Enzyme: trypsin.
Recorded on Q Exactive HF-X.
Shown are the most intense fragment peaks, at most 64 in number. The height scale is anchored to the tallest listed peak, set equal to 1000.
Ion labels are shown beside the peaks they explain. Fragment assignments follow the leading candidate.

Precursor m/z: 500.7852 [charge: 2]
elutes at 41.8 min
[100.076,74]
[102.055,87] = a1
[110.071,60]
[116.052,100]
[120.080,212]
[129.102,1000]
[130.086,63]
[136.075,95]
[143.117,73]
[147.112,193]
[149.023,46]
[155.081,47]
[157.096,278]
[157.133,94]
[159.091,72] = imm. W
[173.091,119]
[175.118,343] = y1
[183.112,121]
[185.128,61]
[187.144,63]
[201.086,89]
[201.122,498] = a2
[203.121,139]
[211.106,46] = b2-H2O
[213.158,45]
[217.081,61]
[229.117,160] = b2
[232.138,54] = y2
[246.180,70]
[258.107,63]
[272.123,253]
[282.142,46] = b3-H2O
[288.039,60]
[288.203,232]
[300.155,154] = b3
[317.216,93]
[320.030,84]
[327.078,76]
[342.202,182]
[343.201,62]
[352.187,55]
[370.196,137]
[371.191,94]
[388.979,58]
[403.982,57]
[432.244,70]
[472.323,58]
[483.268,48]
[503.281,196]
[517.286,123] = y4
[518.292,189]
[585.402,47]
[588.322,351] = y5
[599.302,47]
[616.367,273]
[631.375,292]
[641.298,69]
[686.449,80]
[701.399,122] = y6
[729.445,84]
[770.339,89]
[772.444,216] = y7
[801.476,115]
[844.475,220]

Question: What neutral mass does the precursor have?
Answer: 999.556 Da [(m/z − 1.00728) × 2].

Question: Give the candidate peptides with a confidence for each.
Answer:
1. EVAIAWVGR [0.90]

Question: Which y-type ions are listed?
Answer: y1, y2, y4, y5, y6 and y7.

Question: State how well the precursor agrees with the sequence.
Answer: Calculated m/z: 500.7824; error: +5.7 ppm.